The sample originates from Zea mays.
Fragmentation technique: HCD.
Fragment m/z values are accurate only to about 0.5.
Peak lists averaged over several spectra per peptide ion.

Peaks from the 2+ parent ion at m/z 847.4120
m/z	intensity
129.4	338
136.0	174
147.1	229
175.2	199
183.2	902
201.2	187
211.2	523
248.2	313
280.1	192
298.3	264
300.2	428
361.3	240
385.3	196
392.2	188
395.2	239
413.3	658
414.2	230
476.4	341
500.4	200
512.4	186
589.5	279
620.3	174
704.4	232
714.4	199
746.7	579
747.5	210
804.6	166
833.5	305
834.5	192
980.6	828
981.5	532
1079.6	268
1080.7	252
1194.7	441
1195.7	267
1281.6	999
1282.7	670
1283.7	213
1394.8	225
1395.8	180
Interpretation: SDPLSDVFEDIDITK (confidence 99%)
Mods: none | Monoisotopic mass: 1692.8094 Da | Share of listed intensity explained: 70%
Marked peaks: y1 (147.1) | a2 (175.2) | y2 (248.2) | b3 (300.2) | y3 (361.3) | a4 (385.3) | b4-H2O (395.2) | b4 (413.3) | b4 isotope (414.2) | y4 (476.4) | b5 (500.4) | y5 (589.5) | y6 (704.4) | b7 (714.4) | y13 2+ (746.7) | y7 (833.5) | y7 isotope (834.5) | y8 (980.6) | y8 isotope (981.5) | y9 (1079.6) | y10 (1194.7) | y10 isotope (1195.7) | y11 (1281.6) | y11 isotope (1282.7) | y12 (1394.8) | y12 isotope (1395.8)